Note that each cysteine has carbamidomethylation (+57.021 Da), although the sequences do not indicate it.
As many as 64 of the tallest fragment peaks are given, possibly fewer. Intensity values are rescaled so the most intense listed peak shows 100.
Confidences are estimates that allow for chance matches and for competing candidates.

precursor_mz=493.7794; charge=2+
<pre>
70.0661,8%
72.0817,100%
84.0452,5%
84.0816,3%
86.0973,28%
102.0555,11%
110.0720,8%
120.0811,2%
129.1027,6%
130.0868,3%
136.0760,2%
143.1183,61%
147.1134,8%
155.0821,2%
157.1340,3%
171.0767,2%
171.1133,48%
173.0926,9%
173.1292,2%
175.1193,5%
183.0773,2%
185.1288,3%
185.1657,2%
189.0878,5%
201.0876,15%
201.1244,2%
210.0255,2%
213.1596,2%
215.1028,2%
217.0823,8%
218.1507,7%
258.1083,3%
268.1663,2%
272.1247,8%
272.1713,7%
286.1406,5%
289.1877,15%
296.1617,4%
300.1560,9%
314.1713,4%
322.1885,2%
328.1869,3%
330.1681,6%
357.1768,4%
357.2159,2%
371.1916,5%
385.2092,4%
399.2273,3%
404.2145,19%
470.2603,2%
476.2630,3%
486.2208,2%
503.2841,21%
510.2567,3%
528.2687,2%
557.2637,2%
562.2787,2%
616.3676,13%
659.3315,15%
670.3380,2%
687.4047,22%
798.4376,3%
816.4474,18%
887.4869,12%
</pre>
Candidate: VAEAIVDAAK [near certain]
Modified residues: none
Formula: C43H75N11O15
Theoretical neutral mass: 985.5444 Da
Mass error: -0.2 ppm
Share of listed intensity explained: 83%
Ions assigned: immonium V = 72.0817; immonium E-H2O = 84.0452; immonium K-NH3 = 84.0816; immonium L/I = 86.0973; immonium E = 102.0555; y1-H2O = 129.1027; y1-NH3 = 130.0868; a2 = 143.1183; y1 = 147.1134; AI-CO internal = 157.1340; b2 = 171.1133; AE-CO internal = 173.0926; AE-H2O internal = 183.0773; AI internal = 185.1288; IV-CO internal = 185.1657; AE internal = 201.0876; y2-NH3 = 201.1244; IV internal = 213.1596; VD internal = 215.1028; y2 = 218.1507; DAA internal = 258.1083; AEA internal = 272.1247; VDA internal = 286.1406; y3 = 289.1877; EAI-H2O internal = 296.1617; b3 = 300.1560; EAI internal = 314.1713; IVD internal = 328.1869; VDAA internal = 357.1768; b4 = 371.1916; AEAI internal = 385.2092; AIVD internal = 399.2273; y4 = 404.2145; y5 = 503.2841; y6 = 616.3676; y7 = 687.4047; y8-H2O = 798.4376; y8 = 816.4474; y9 = 887.4869

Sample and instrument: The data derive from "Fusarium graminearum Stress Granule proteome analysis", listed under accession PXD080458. Organism of origin: Fusarium graminearum. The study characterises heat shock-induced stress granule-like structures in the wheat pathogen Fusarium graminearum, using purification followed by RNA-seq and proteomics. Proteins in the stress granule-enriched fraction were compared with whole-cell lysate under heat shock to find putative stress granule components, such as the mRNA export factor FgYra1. Sample conditions: extract: stress granule-enriched fraction. The digesting enzyme was trypsin. Recorded on Q Exactive.